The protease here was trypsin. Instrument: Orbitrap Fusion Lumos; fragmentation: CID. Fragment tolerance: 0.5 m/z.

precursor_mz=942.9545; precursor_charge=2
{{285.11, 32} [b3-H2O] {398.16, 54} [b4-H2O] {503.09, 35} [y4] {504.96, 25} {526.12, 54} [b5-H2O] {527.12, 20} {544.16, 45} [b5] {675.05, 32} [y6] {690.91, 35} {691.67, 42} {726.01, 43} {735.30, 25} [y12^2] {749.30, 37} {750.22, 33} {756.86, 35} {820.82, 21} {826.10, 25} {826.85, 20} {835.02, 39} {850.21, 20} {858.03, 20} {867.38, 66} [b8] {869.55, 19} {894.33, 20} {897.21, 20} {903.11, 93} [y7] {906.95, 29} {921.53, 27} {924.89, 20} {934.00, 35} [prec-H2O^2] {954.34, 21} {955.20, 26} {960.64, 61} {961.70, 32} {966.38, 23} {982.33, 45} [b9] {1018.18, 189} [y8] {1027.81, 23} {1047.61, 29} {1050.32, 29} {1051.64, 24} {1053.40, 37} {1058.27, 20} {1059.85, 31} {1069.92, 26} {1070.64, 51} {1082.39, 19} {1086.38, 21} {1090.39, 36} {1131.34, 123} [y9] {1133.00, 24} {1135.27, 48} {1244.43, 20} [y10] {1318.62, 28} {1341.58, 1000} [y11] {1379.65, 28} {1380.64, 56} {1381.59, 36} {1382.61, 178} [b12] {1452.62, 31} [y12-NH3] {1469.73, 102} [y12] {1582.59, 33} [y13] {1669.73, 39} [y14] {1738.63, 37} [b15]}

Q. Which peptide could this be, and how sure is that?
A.
* SQSLQPLLDC[Nethylmaleimide]GDNEIK | 0.99

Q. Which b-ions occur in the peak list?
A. b5, b8, b9, b12 and b15.

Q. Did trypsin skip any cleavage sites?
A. Missed cleavages: none.

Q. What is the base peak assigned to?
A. m/z 1341.58 is y11: the last 11 residues (PLLDCGDNEIK), charge 1+.

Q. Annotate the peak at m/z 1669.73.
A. The signal at m/z 1669.73 corresponds to y14, namely the last 14 residues (SLQPLLDCGDNEIK), charge 1+.